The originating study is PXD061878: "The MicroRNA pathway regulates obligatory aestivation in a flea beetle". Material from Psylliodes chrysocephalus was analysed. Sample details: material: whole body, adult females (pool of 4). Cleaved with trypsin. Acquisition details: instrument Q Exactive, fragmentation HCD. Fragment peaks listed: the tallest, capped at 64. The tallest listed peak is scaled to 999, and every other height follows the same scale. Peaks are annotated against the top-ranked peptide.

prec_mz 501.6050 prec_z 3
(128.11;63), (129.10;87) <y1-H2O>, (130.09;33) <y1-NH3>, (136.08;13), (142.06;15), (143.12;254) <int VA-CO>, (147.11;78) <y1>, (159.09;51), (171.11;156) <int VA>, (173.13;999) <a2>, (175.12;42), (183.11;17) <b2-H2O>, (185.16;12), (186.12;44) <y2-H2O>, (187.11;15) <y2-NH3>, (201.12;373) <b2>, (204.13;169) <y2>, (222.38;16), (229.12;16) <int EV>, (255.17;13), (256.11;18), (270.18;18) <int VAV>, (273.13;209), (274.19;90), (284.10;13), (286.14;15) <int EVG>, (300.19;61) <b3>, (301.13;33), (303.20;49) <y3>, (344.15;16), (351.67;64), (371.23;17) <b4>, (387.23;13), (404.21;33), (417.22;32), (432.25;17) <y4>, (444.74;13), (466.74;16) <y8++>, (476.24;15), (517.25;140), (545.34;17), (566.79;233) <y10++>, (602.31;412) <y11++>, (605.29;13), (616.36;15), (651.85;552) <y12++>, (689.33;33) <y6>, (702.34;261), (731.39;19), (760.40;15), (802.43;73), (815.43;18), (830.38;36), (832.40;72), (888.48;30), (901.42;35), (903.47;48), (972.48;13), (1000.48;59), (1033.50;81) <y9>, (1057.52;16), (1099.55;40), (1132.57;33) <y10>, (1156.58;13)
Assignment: SIVAVTSRPC[+57.0215]EVGK
Chance of being right: 99%
Other contenders: none
Chemical formula: C63H111N19O21S
Calculated monoisotopic mass: 1501.7923 Da
Matched intensity: 69%
Backbone bonds with an ion: 10 of 13
Measured neutral mass: 1501.793 Da
Another precursor seems to contribute: VTADVIEAGK, charge 2, m/z 501.78; its peaks: 404.21 (y4); 731.39 (y7); 802.43 (y8); 903.47 (y9)